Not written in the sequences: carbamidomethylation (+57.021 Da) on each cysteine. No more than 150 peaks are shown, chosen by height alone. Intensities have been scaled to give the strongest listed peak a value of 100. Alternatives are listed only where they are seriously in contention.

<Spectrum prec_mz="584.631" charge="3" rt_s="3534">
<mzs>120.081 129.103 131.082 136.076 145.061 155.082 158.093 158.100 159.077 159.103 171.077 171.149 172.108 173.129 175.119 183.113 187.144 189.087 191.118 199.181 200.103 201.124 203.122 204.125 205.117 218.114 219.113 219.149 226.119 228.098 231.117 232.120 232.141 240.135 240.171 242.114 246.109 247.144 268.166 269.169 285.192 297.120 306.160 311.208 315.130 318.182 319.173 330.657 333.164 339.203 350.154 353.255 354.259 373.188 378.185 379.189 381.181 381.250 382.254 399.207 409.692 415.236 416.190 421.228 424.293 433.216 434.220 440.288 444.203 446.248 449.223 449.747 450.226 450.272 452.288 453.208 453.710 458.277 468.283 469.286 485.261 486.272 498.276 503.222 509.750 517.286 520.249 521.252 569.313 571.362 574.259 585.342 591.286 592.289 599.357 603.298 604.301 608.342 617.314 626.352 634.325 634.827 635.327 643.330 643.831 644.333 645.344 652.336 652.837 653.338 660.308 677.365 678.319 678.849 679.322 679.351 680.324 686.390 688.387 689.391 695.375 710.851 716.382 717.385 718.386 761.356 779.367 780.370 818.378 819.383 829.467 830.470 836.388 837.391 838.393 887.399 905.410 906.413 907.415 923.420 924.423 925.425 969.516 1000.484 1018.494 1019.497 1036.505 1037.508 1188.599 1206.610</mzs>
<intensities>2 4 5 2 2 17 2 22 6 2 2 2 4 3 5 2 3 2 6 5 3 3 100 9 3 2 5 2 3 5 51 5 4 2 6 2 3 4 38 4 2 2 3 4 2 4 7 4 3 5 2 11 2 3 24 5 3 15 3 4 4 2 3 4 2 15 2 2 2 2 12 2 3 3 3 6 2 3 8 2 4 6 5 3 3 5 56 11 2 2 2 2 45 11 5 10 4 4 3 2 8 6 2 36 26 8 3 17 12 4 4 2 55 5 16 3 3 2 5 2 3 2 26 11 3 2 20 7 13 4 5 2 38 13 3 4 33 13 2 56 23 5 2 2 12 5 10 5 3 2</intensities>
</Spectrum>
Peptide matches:
1. MVFAPGLLSGTSASNSGR (high, 99%)
Modifications: none
Elemental formula: C74H122N22O25S
Backbone bonds with an ion: 16 of 17
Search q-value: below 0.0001
Protein match: Aldehyde ferredoxin oxidoreductase (aor, A0AA86AMM1)
Organism: Sulfurospirillum multivorans
Measured neutral mass: 1750.871 Da
Order taken from the database: M1-V2
Interpreted peaks:
m/z 175.119: y1
m/z 232.141: y2
m/z 319.173: y3
m/z 433.216: y4
m/z 520.249: y5
m/z 591.286: y6
m/z 678.319: y7
m/z 779.367: y8
m/z 836.388: y9
m/z 923.420: y10
m/z 1036.505: y11
m/z 1206.610: y13
m/z 652.336: y14(2+)
m/z 231.117: b2
m/z 378.185: b3
m/z 449.223: b4
m/z 603.298: b6
m/z 716.382: b7
m/z 829.467: b8
m/z 158.093: y1-NH3
m/z 416.190: y4-NH3
m/z 503.222: y5-NH3
m/z 574.259: y6-NH3
m/z 660.308: y7-H2O
m/z 330.657: y7-H2O(2+)
m/z 761.356: y8-H2O
m/z 381.181: y8-H2O(2+)
m/z 818.378: y9-H2O
m/z 409.692: y9-H2O(2+)
m/z 905.410: y10-H2O
m/z 453.208: y10-H2O(2+)
m/z 1018.494: y11-H2O
m/z 509.750: y11-H2O(2+)
m/z 1188.599: y13-H2O
m/z 643.330: y14-H2O(2+)
m/z 678.849: y15-H2O(2+)
m/z 203.122: a2
m/z 421.228: a4
m/z 688.387: a7
m/z 131.082: internal GT-CO
m/z 145.061: internal SG
m/z 155.082: internal PG
m/z 159.077: internal GT
m/z 171.077: internal TS-H2O
m/z 173.129: internal LS-CO
m/z 183.113: internal LS-H2O
m/z 189.087: internal TS
m/z 191.118: internal FA-CO
m/z 201.124: internal LS
m/z 219.113: internal FA
m/z 219.149: internal VF-CO
m/z 226.119: internal APG
m/z 228.098: internal SGT-H2O
m/z 246.109: internal SGT
m/z 247.144: internal VF
m/z 268.166: internal PGL
m/z 318.182: internal VFA
m/z 339.203: internal APGL
m/z 373.188: internal FAPG
m/z 381.250: internal PGLL
m/z 415.236: internal VFAP
m/z 468.283: internal PGLLS
m/z 120.081: imm(F)
m/z 204.125: a2+i
m/z 232.120: b2+i
m/z 269.169: internal PGL+i
m/z 379.189: b3+i
m/z 382.254: internal PGLL+i
m/z 434.220: y4+i
m/z 450.226: b4+i
m/z 453.710: y10-H2O(2+)+i
m/z 469.286: internal PGLLS+i
m/z 521.252: y5+i
m/z 592.289: y6+i
m/z 604.301: b6+i
m/z 643.831: y14-H2O(2+)+i
m/z 644.333: y14-H2O(2+)+2i
m/z 652.837: y14(2+)+i
m/z 653.338: y14(2+)+2i
m/z 679.322: y7+i
m/z 679.351: y15-H2O(2+)+i
m/z 680.324: y7+2i
m/z 689.391: a7+i
m/z 717.385: b7+i
m/z 718.386: b7+2i
m/z 780.370: y8+i
m/z 819.383: y9-H2O+i
m/z 830.470: b8+i
m/z 837.391: y9+i
m/z 838.393: y9+2i
m/z 906.413: y10-H2O+i
m/z 907.415: y10-H2O+2i
m/z 924.423: y10+i
m/z 925.425: y10+2i
m/z 1019.497: y11-H2O+i
m/z 1037.508: y11+i

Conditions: Species in the dataset: Sulfurospirillum multivorans and Sulfurospirillum cavolei NBRC 109482. Proteomics of Sulfurospirillum multivorans and Sulfurospirillum cavolei to study fermentative hydrogen production. Cells were grown on pyruvate alone (fermentation) or pyruvate with fumarate as electron acceptor (respiration), and their proteomes were compared to identify the hydrogenase and enzymes involved in fermentation. The sample: material: cells; extract: crude extract, short SDS gel cleanup. Cleaved with trypsin. The peptide ions were fragmented by HCD; the mass spectrometer was Orbitrap Fusion.